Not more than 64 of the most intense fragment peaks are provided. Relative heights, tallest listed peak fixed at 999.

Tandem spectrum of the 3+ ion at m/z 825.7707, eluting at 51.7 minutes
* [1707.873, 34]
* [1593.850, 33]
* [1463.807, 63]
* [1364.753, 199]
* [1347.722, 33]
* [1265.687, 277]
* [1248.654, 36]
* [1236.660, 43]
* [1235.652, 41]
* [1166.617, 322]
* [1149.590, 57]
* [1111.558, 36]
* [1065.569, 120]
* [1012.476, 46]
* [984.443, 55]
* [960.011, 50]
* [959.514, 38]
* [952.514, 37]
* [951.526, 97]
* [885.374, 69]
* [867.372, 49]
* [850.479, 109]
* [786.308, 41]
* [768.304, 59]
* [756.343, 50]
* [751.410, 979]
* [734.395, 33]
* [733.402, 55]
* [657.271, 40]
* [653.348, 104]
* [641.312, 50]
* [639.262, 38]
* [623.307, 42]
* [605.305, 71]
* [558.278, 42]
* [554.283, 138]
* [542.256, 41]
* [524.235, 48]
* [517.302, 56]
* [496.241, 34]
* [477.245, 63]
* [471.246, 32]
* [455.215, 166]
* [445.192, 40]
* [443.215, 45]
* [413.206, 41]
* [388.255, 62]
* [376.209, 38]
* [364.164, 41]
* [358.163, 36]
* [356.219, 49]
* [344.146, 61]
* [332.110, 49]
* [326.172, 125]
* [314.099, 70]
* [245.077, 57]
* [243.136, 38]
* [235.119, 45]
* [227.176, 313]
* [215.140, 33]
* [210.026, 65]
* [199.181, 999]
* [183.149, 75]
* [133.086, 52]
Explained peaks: 388.255 is y3, 517.302 is y4, 751.410 is y6, 376.209 is y6²⁺, 850.479 is y7, 951.526 is y8, 1065.569 is y9, 1166.617 is y10, 1265.687 is y11, 1364.753 is y12, 959.514 is y17²⁺, 227.176 is b2, 356.219 is b3, 471.246 is b4, 558.278 is b5, 1012.476 is b9, 1111.558 is b10, 733.402 is y6-H2O, 1149.590 is y10-NH3, 1248.654 is y11-NH3, 1347.722 is y12-NH3, 199.181 is a2, 215.140 is internal-IE-CO, 235.119 is internal-PH, 243.136 is internal-IE, 245.077 is internal-ED, 314.099 is internal-EDS-H2O, 326.172 is internal-PID, 332.110 is internal-EDS, 344.146 is internal-DEV, 358.163 is internal-IED, 364.164 is internal-PHE, 413.206 is internal-DSPI, 443.215 is internal-DEVV, 445.192 is internal-IEDS, 455.215 is internal-PIDE, 477.245 is internal-PHEL, 554.283 is internal-PIDEV, 605.305 is internal-PHELQ, 653.348 is internal-PIDEVV, 960.011 is y17²⁺+i
Hits:
1. LIEDSPIDEVVVTNTVPHELQK (99%)
Molecular formula: C109H179N27O38; Monoisotopic mass: 2474.2904 Da; Matched intensity: 83%; Bonds covered: 14 of 21; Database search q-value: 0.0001; Order taken from the database: P6-E9, P17-H18, L20-K22

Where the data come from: Enzymatic digestion was performed using trypsin. Note that the data were acquired on Q Exactive with HCD fragmentation.